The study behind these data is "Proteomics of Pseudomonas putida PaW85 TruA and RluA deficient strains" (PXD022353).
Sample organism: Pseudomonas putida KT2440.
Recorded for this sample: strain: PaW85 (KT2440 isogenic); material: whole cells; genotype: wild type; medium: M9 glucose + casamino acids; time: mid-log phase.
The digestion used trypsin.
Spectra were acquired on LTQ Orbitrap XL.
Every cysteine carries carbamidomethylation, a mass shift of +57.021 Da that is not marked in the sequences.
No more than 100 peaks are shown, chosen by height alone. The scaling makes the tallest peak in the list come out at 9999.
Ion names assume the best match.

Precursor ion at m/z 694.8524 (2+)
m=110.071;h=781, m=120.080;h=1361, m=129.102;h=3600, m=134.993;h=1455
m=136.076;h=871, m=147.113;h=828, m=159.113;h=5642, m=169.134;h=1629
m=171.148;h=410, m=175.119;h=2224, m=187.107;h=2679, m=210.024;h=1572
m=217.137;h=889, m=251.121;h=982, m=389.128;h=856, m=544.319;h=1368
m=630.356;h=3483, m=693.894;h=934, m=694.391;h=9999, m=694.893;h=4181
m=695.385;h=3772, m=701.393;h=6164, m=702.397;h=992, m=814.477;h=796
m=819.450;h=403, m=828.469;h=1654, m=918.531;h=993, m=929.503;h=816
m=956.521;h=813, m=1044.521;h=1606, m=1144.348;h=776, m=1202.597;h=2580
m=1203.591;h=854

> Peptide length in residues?
Residues: 14.

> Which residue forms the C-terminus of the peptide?
R = arginine.

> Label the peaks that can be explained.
[(175.119, "y1 +R"), (630.356, "y6"), (701.393, "y7 +A"), (814.477, "y8 +I"), (929.503, "y9 +D"), (1044.521, "y10 +D"), (1202.597, "y12 +SA"), (187.107, "b2 +SV"), (159.113, "a2"), (389.128, "internal-SADD"), (702.397, "y7 M+1"), (1203.591, "y12 M+1")]

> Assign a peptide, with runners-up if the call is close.
* SVSADDIAGAVEVR, probability 99%

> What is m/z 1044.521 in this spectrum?
The m/z 1044.521 peak is y10, meaning the last 10 residues (DDIAGAVEVR), charge 1+.

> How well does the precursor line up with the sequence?
The theoretical value, m/z 694.8544, yields a relative error of -2.9 ppm.

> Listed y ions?
y1, y6, y7, y8, y9, y10 and y12.